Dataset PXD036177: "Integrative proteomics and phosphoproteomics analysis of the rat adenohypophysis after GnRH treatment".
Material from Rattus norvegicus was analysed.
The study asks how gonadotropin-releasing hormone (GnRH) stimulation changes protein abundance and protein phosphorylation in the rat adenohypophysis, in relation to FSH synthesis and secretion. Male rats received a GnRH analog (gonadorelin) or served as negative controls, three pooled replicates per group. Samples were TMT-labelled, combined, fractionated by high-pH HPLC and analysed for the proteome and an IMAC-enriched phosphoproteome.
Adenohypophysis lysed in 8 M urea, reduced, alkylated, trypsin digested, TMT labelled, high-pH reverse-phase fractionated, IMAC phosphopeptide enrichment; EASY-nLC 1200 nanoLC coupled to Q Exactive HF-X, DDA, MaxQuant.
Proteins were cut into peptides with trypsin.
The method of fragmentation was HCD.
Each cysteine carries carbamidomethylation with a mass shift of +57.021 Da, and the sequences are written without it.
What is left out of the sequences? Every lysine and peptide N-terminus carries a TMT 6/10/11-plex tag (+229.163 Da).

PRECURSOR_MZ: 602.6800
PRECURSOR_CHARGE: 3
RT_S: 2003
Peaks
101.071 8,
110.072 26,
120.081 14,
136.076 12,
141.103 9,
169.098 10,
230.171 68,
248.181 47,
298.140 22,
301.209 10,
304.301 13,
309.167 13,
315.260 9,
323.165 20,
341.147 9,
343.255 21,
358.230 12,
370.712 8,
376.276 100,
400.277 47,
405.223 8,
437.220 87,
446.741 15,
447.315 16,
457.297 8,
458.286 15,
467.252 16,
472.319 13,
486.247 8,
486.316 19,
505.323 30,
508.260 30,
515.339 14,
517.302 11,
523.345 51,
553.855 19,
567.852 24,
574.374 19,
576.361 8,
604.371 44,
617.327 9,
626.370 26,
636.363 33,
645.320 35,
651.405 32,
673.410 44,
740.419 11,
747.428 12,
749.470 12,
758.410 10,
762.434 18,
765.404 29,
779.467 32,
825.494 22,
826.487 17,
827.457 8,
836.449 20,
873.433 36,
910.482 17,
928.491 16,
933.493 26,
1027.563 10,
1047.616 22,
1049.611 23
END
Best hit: AVPENSTVQQFK
Assignment confidence: confident, 99%
Other contenders: n/a
Molecular formula: C75[13C]8H134N18[15N]2O24 | Monoisotopic mass: 1805.0089 Da | Mass error: +5.1 ppm | Share of listed intensity explained: 33% | Bonds covered: 10 of 11 | Source protein: Ubiquilin 2 (Ubqln2, D4AA63) | Species: Rattus norvegicus | Measured neutral mass: 1805.018 Da | Order not shown by the fragments: P3-E4
Peak identities: 101.071 -> Imm-Q | 120.081 -> Imm-F | 230.171 -> cleaved tag | 301.209 -> b1 | 341.147 -> int(PEN) | 376.276 -> y1 | 400.277 -> b2 | 523.345 -> y2 | 626.370 -> b4 | 651.405 -> y3 | 740.419 -> b5 | 762.434 -> y4-NH3 | 779.467 -> y4 | 827.457 -> b6 | 910.482 -> b7-H2O | 928.491 -> b7 | 1027.563 -> b8